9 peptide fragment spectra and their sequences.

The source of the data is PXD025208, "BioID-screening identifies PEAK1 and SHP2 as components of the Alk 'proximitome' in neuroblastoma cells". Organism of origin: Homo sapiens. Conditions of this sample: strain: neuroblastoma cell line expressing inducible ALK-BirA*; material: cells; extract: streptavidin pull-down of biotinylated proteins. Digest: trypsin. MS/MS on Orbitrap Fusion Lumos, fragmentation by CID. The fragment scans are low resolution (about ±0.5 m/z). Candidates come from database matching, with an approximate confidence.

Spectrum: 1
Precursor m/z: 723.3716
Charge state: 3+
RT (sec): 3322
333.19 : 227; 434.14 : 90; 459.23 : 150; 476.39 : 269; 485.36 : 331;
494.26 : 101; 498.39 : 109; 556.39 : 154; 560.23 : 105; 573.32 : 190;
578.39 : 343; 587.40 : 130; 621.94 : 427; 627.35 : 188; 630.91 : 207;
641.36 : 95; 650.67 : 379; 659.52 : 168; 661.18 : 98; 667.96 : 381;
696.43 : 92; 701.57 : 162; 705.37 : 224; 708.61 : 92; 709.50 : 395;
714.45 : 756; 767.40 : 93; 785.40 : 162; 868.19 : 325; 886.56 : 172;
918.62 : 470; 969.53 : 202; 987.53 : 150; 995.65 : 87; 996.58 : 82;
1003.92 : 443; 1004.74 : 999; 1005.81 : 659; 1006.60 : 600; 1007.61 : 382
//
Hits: {"(tmtpro)-EK(tmtpro)EC(mmts)GVTATFDASR": "fairly confident, 90%"}
Elemental formula: C79[13C]14H152N20[15N]4O30S2
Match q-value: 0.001
Source protein: Protein numb homolog (NUMB, P49757)
Order taken from the database: K2-E3, C4-T7, T9-D11, A12-R14
Annotated peaks: 333.19 -> y3, 434.14 -> b1 or b2++, 498.39 -> b3++, 587.40 -> y11++, 696.43 -> y6, 701.57 -> b7++, 767.40 -> y7, 868.19 -> y13++, 918.62 -> b11++, 995.65 -> b3

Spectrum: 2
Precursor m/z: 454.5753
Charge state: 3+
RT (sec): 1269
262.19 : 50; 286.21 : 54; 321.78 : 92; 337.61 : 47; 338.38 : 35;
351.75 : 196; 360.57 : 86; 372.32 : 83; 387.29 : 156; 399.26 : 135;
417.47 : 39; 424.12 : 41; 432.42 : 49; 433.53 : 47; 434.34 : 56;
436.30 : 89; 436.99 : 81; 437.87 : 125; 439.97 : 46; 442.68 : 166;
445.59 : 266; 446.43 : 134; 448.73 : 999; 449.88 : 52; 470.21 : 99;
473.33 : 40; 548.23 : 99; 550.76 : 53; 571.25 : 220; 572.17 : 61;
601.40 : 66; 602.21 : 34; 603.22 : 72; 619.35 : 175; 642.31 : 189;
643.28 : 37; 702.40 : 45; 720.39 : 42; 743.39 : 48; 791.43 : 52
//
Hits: {"(tmtpro)-ENATATAHSR": "confident, 99%"}
Elemental formula: C49[13C]7H93N17[15N]2O20
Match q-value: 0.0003
Source protein: NHS-like protein 2 (NHSL2, Q5HYW2)
Order taken from the database: S9-R10
Annotated peaks: 262.19 -> y2, 286.21 -> y5++, 321.78 -> y6++, 372.32 -> y7++, 387.29 -> b5-H2O++, 399.26 -> y3, 434.34 -> b1, 437.87 -> b6-H2O++, 448.73 -> p-H2O+++, 470.21 -> y4, 473.33 -> b7-H2O++, 548.23 -> b2, 550.76 -> b8++, 571.25 -> y5, 572.17 -> y5 iso1, 601.40 -> b3-H2O, 619.35 -> b3, 642.31 -> y6, 643.28 -> y6 iso1, 702.40 -> b4-H2O, 720.39 -> b4, 743.39 -> y7, 791.43 -> b5

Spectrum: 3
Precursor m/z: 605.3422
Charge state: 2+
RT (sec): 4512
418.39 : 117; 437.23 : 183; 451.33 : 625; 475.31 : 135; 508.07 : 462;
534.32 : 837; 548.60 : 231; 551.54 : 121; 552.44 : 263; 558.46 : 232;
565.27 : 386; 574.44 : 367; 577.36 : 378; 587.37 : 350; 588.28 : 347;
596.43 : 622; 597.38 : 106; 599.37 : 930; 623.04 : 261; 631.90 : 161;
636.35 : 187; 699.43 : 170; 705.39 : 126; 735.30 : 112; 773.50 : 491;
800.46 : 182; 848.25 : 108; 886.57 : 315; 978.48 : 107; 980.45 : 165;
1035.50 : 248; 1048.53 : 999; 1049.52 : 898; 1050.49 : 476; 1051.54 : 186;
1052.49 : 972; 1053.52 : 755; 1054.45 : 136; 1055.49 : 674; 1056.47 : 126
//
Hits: {"(tmtpro)-GLVAQIC(mmts)R": "confident, 99%"}
Elemental formula: C45[13C]7H93N13[15N]2O13S2
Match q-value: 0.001
Source protein: Ankyrin repeat domain-containing protein 50 (ANKRD50, Q9ULJ7)
Order taken from the database: G1-L2
Annotated peaks: 437.23 -> y3, 475.31 -> b2, 565.27 -> y4, 574.44 -> b3, 596.43 -> p-H2O++, 636.35 -> y5, 735.30 -> y6, 773.50 -> b5, 886.57 -> b6, 1035.50 -> b7

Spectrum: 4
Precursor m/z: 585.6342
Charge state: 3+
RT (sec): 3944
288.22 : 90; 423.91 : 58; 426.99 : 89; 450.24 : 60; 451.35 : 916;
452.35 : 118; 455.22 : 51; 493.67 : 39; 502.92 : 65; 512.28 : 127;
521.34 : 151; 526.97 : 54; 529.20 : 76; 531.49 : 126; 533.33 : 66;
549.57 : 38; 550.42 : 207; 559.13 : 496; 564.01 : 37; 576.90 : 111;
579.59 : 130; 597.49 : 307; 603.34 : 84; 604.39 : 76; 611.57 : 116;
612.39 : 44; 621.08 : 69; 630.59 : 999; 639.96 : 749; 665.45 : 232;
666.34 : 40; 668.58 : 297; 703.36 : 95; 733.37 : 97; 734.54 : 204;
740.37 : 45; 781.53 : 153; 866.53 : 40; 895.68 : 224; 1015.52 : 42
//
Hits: {"(tmtpro)-IDAVYC(mmts)HSVELR": "fairly confident, 90%"}
Elemental formula: C70[13C]7H124N18[15N]2O22S2
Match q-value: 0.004
Source protein: Neurofibromin (NF1, P21359)
Order taken from the database: I1-D2, A3-V4, S8-E10, L11-R12
Annotated peaks: 288.22 -> y2, 526.97 -> y8++, 533.33 -> b2, 579.59 -> p-H2O+++, 603.34 -> y5, 611.57 -> b8-H2O++ or y10++, 703.36 -> b4, 734.54 -> b10++, 740.37 -> y6, 866.53 -> b5, 1015.52 -> b6

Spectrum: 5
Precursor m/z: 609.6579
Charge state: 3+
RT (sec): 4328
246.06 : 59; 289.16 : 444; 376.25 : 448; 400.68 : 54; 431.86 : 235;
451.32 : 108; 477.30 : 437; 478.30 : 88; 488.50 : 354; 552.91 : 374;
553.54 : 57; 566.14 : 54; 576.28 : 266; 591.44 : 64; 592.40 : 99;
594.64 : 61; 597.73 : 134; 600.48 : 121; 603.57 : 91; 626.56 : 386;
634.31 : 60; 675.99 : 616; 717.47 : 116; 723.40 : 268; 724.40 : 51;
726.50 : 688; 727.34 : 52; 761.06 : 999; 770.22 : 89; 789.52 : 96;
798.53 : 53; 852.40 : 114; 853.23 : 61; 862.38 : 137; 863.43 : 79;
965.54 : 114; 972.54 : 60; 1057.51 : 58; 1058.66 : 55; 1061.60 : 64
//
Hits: {"(tmtpro)-SNQEVLEFVTSGGR": "confident, 99%"}
Elemental formula: C72[13C]7H128N20[15N]2O27
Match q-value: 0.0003
Source protein: ALK tyrosine kinase receptor (ALK, Q9UM73)
Order taken from the database: S1-Q3, E4-V5, G13-R14
Annotated peaks: 289.16 -> y3, 376.25 -> y4, 431.86 -> b5++, 477.30 -> y5, 488.50 -> b6++, 552.91 -> b7++, 576.28 -> y6, 597.73 -> y11++, 603.57 -> p-H2O+++, 626.56 -> b8++, 634.31 -> b3, 675.99 -> b9++, 717.47 -> b10-H2O++, 723.40 -> y7, 724.40 -> y7 iso1, 726.50 -> b10++, 761.06 -> b11-H2O++, 770.22 -> b11++, 789.52 -> b12-H2O++, 798.53 -> b12++, 852.40 -> y8, 853.23 -> y8 iso1, 862.38 -> b5, 863.43 -> b5 iso1, 965.54 -> y9

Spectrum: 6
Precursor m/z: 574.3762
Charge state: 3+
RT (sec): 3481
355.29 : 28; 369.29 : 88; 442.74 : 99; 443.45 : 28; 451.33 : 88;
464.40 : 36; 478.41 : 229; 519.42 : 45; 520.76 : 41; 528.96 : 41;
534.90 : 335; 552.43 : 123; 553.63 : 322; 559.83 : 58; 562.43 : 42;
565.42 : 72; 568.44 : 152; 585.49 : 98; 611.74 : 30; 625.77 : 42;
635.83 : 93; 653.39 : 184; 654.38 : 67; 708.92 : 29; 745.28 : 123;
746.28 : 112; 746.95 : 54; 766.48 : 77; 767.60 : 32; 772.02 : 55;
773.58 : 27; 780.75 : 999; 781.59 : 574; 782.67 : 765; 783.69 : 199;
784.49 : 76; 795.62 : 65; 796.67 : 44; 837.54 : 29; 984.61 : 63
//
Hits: {"(tmtpro)-K(tmtpro)FALTTK(tmtpro)": "confident, 99%"}
Elemental formula: C62[13C]21H140N12[15N]6O19
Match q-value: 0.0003
Source protein: Mitogen-activated protein kinase kinase kinase kinase 5 (MAP4K5, Q9Y4K4)
Order taken from the database: none
Annotated peaks: 369.29 -> b1++, 442.74 -> b2++, 451.33 -> y1, 478.41 -> b3++, 534.90 -> b4++, 552.43 -> y2, 568.44 -> p-H2O+++, 585.49 -> b5++, 635.83 -> b6++, 653.39 -> y3, 654.38 -> y3 iso1, 766.48 -> y4, 767.60 -> y4 iso1, 837.54 -> y5, 984.61 -> y6

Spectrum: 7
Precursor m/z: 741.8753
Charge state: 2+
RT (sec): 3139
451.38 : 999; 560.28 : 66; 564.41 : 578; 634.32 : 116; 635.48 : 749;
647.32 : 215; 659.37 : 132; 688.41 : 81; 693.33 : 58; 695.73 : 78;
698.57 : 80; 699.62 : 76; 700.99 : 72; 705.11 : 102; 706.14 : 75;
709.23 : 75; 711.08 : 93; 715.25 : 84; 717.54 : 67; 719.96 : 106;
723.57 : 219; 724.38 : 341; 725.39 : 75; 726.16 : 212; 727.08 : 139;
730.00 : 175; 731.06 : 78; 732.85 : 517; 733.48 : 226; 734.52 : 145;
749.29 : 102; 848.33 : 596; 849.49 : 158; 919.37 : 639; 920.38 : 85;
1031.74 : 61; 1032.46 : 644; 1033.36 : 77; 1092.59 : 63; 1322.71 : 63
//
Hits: {"(ac)-M(ox)NSDQDVALK(tmtpro)": "confident, 99%"}
Elemental formula: C55[13C]7H104N14[15N]2O23S
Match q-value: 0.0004
Source protein: USP6 N-terminal-like protein (USP6NL, Q92738)
Order taken from the database: N2-S3, D4-Q5
Annotated peaks: 451.38 -> y1, 564.41 -> y2, 634.32 -> b5, 635.48 -> y3, 647.32 -> y9++, 717.54 -> y4-NH3, 732.85 -> p-H2O++, 734.52 -> y4, 749.29 -> b6, 848.33 -> b7, 919.37 -> b8, 920.38 -> b8 iso1, 1032.46 -> b9, 1033.36 -> b9 iso1, 1092.59 -> y7

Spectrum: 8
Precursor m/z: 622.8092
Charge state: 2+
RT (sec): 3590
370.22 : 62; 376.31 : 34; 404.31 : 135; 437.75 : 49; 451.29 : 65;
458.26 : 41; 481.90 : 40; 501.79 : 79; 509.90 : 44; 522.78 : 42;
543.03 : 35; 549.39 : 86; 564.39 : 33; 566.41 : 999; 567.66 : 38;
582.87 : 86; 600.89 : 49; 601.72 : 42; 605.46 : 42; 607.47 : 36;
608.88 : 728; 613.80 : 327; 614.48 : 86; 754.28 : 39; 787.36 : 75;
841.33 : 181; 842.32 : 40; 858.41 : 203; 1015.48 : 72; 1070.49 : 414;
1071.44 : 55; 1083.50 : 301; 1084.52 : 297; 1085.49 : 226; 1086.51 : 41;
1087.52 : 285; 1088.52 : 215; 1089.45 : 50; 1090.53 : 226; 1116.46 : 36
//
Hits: {"(tmtpro)-VSFC(mmts)APDR": "confident, 99%"}
Elemental formula: C47[13C]7H86N12[15N]2O15S2
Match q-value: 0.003
Order taken from the database: F3-C4, P6-D7
Annotated peaks: 370.22 -> y3-NH3, 376.31 -> a1, 404.31 -> b1, 458.26 -> y4, 613.80 -> p-H2O++, 754.28 -> y6, 787.36 -> b4, 841.33 -> y7, 842.32 -> y7 iso1, 858.41 -> b5, 1070.49 -> b7, 1071.44 -> b7 iso1

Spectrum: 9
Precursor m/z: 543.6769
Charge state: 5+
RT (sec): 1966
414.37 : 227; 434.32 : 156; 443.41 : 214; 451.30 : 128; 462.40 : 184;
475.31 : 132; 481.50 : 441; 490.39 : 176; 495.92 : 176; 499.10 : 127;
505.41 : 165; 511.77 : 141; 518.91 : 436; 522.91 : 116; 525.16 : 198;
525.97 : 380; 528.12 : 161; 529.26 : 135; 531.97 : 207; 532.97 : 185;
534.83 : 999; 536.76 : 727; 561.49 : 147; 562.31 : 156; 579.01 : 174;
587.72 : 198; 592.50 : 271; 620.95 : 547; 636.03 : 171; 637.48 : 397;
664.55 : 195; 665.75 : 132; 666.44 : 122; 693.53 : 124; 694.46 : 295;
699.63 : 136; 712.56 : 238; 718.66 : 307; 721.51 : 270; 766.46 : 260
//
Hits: {"(tmtpro)-EQGSQRPSVGGSGFGHNYRPHR": "confident, 99%"}
Elemental formula: C109[13C]7H177N39[15N]2O35
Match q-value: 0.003
Source protein: Protein Shroom3 (SHROOM3, Q8TF72)
Order taken from the database: G3-R6, P7-V9, G15-R22
Annotated peaks: 434.32 -> b1, 481.50 -> y13+++, 495.92 -> b6++, 518.91 -> y8++, 562.31 -> b2, 620.95 -> y10++, 637.48 -> b9++, 664.55 -> y11++, 694.46 -> b11++, 718.66 -> y20+++, 721.51 -> y13++, 766.46 -> b13++